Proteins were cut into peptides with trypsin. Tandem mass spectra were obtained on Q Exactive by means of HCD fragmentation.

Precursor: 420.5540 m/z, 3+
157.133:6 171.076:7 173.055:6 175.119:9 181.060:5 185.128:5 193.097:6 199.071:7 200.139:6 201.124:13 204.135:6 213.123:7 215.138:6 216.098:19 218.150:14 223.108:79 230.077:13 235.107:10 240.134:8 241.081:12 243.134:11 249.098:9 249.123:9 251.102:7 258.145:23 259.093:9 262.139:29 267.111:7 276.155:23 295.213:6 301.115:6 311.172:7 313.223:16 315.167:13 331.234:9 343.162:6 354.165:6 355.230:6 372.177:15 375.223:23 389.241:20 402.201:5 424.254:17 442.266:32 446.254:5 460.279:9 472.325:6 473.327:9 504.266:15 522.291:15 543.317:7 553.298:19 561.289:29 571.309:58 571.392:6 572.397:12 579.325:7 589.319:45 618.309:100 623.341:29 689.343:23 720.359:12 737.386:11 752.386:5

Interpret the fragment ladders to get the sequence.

Taking the precursor at m/z 420.5540 with its charge of 3+, we get a neutral mass of 1258.640 Da.

From the C-terminus, the y series, with water plus one proton (19.018) as its origin:
y2 276.155: +257.137 = possibly E + K, or R + T (order not shown)
y3 389.241: +113.086 = L/I
y4 504.266: +115.025 = D
y5 561.289: +57.023 = G
y6 618.309: +57.020 = G
y7 689.343: +71.034 = A
Gap from the last y ion to MH+: 570.30 = residues not identified by this step

From the N-terminus, the b series, with one proton (1.007) as its origin:
b2 200.139: +199.132 = possibly A + K (order not shown)
b3 313.223: +113.084 = L/I
b4 442.266: +129.043 = E
b5 571.309: +129.043 = E

These singly charged ions give only part of the sequence: <gap 199.132>LEEAGGDL<gap 257.137>. Each L may be isoleucine.

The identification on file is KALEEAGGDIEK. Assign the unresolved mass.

- KA: calculated 199.132, observed 199.132
- EK: calculated 257.138, observed 257.137
Its calculated mass is 1258.640 Da, and the precursor gives 1258.640.

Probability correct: 0.99
Ion assignments:
ion	m/z
y2+	276.16
y3+	389.24
y4+	504.27
y5+	561.29
y6+	618.31
y7+	689.34
b2+	200.14
b3+	313.22
b4+	442.27
b5+	571.31
y2-H2O+	258.15
b3-H2O+	295.21
b4-H2O+	424.25
b4-NH3++	213.12
b5-H2O+	553.30
a5+	543.32
internal AL-CO	157.13
internal GD	173.06
internal AL	185.13
internal LE-CO	215.14
internal GGD	230.08
internal EE-H2O	241.08
internal LE	243.13
internal EE	259.09
internal AGGD	301.12
internal GGDI	343.16
internal LEE-H2O	354.17
internal LEE	372.18